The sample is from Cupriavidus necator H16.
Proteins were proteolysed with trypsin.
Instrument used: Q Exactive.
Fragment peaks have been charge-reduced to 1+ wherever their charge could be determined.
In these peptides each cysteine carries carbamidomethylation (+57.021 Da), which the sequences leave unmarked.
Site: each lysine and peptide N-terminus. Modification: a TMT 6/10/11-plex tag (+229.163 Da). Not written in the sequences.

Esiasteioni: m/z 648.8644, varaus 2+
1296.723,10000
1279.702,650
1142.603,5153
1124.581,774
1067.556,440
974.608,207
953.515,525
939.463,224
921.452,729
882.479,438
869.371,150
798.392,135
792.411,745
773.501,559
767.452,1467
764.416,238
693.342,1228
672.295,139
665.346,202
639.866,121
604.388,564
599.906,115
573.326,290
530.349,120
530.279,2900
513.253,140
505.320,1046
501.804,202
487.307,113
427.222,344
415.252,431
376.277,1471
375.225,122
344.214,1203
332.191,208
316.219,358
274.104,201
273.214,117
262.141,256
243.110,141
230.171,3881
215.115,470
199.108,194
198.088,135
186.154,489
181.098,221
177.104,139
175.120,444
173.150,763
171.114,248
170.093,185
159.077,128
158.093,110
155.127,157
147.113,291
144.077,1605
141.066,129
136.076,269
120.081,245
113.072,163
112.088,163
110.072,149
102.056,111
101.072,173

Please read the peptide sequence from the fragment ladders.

The precursor ion at m/z 648.8644 carries charge 2+, so its neutral mass is 1295.714 Da.

y series from the C-terminal end, starting value H2O + H+ (19.018):
y1 376.277: +357.259 = K(+229.16)
y2 505.320: +129.043 = E
y3 604.388: +99.068 = V
y4 767.452: +163.064 = Y
y5 882.479: +115.027 = D
y6 953.515: +71.036 = A
Last y ion to whole peptide (MH+): 343.21 = N with the terminal +229.16

b ladder, read from the N-terminal end, beginning with a proton (1.007):
b1 344.214: +343.207 = N with the terminal +229.16
b2 415.252: +71.038 = A
b3 530.279: +115.027 = D
b4 693.342: +163.063 = Y
b5 792.411: +99.069 = V
b6 921.452: +129.041 = E
How far from the last b ion to MH+ minus water? 357.26 = K(+229.16)

Calculated mass 1295.713 Da; matched peptide NADYVEK.

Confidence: near certain
Identified fragments:
- 102.056: imm. E
- 136.076: imm. Y
- 230.171: cleaved tag
- 316.219: a1
- 344.214: b1
- 375.225: y4-H2O(2+)
- 376.277: y1
- 415.252: b2
- 487.307: y2-H2O
- 505.320: y2
- 513.253: b3-NH3
- 530.279: b3
- 604.388: y3
- 639.866: parent-H2O(2+)
- 665.346: a4
- 693.342: b4
- 764.416: a5
- 767.452: y4
- 792.411: b5
- 882.479: y5
- 921.452: b6
- 953.515: y6
- 1296.723: parent